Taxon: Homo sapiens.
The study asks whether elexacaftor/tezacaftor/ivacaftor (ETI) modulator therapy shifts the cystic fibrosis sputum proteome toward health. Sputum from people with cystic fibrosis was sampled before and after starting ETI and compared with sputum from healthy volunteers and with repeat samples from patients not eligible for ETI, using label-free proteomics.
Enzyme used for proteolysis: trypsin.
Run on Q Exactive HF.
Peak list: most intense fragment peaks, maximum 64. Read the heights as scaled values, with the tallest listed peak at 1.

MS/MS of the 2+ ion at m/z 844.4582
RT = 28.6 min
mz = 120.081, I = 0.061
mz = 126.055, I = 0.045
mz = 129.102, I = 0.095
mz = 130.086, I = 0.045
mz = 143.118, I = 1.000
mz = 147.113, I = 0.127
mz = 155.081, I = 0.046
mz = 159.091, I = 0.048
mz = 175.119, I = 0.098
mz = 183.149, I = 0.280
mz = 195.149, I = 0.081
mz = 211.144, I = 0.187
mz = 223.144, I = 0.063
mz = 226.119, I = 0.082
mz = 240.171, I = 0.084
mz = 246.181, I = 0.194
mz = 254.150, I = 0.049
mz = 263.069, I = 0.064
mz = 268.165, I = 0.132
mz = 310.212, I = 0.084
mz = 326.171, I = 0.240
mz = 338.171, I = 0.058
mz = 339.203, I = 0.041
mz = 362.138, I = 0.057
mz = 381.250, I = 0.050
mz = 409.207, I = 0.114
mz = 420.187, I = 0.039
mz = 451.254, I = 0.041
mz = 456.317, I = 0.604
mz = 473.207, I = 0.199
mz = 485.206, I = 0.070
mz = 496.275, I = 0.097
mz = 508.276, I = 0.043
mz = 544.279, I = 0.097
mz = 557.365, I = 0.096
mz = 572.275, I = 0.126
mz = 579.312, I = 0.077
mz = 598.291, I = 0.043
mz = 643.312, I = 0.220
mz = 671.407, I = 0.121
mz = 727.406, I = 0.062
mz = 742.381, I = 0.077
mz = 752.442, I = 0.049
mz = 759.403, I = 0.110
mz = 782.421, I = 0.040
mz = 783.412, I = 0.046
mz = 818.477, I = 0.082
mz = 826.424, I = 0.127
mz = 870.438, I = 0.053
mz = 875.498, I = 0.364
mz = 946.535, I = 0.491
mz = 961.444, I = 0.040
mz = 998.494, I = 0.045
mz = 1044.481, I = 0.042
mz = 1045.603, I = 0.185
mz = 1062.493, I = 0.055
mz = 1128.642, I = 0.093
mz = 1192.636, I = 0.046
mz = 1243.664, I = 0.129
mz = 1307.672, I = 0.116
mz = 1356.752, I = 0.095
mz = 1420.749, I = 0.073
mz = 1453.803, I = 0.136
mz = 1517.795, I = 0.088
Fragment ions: y1 at 147.113, y2 at 246.181, y4 at 456.317, y5 at 557.365, y6 at 671.407, y7 at 818.477, y8 at 875.498, y9 at 946.535, y10 at 1045.603, y11 at 1192.636, y12 at 1307.672, y13 at 1420.749, y14 at 1517.795, y14 2+ at 759.403, b2 at 268.165, b3 at 381.250, b4 at 496.275, b5 at 643.312, b6 at 742.381, b8 at 870.438, y1-H2O at 129.102, y1-NH3 at 130.086, y11-CH4SO at 1128.642, y12-CH4SO at 1243.664, y13-CH4SO at 1356.752, y14-CH4SO at 1453.803, y14-CH4SO 2+ at 727.406, b5-CH4SO at 579.312, a1 at 143.118, a2 at 240.171, internal PL-CO at 183.149, internal PL at 211.144, internal DM(+15.99) at 263.069, internal PLV at 310.212, internal PLD at 326.171, internal DM(+15.99)V at 362.138, internal GFNT at 420.187, internal PLDM(+15.99) at 473.207, internal PLDM(+15.99)V at 572.275, immonium F at 120.081
Call: (+57.02)-IPLDM(+15.99)VAGFNTPLVK [probable]
Formula: C77H126N18O22S | Precursor error: +0.2 ppm | Bonds covered: 13 of 14 | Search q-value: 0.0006 | From protein: BPI fold-containing family B member 1 (BPIFB1, Q8TDL5) | Residues: 112-126 | Organism: Homo sapiens | Order not shown by the fragments: P12-L13